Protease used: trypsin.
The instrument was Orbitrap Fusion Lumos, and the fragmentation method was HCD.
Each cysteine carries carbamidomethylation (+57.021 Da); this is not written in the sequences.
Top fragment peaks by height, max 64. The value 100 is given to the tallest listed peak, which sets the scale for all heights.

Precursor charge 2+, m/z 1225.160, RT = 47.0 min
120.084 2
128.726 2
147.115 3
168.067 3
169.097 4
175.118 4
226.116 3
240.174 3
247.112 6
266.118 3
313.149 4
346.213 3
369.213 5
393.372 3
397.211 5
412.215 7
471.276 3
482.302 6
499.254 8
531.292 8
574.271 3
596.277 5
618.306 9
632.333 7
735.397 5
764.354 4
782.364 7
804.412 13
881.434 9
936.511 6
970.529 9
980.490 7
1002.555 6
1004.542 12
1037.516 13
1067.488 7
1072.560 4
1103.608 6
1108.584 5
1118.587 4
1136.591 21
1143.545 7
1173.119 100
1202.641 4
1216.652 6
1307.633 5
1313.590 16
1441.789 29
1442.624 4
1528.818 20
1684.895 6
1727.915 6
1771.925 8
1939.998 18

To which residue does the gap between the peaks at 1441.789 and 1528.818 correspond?
The peaks are 87.029 apart, matching serine (S) with residue mass 87.032.

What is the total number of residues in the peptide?
27 amino acid residues.

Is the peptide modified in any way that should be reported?
No modification to report.

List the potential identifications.
1) LEGPLPASGVSPGAIVTVTATGQAAGK (0.90)

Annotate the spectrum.
y1 at 147.115, int(PASG) at 313.149, y4 at 346.213, a4 at 369.213, b4 at 397.211, int(PASGVS) at 499.254, y6 at 531.292, y7 at 632.333, y9 at 804.412, y22++ at 970.529, y11 at 1004.542, y12 at 1103.608, precursor-NH3++ at 1216.652, y16 at 1441.789, y17 at 1528.818, y19 at 1684.895, y20 at 1771.925